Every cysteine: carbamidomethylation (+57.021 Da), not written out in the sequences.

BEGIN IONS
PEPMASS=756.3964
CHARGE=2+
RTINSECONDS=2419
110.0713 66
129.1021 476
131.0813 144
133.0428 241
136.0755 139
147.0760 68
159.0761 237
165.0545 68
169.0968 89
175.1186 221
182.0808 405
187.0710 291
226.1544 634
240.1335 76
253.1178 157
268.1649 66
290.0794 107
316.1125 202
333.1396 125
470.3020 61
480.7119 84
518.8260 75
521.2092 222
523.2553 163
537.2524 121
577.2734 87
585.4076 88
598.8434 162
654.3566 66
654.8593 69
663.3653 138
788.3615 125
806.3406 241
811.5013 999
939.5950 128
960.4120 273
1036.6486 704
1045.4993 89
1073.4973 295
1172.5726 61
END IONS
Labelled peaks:
y1 175.1186
y5 585.4076
y7 811.5013
y8 939.5950
y8 2+ 470.3020
y9 1036.6486
y9 2+ 518.8260
y10 2+ 598.8434
y11 2+ 663.3653
b2 187.0710
b3 316.1125
y11-H2O 2+ 654.3566
a2 159.0761
int PK 226.1544
int EC 290.0794
imm(C(cam)) 133.0428
y11-H2O 2+ iso1 654.8593
Likeliest peptide: ADECPKPELLAIR [almost certain, 99%]
Modifications: only the fixed ones
Error: -2.1 ppm
Backbone bonds with an ion: 7 of 12
Species: Homo sapiens
Order not shown by the fragments: A1-D2, P7-E8, L9-I12

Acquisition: Source organism: Homo sapiens. Experimental condition: clinical group: rheumatoid arthritis; material: CD14+ monocytes; treatment: tocilizumab; time: 4 months; method: LC-MS/MS Q Exactive. For these spectra the fragmentation method was HCD.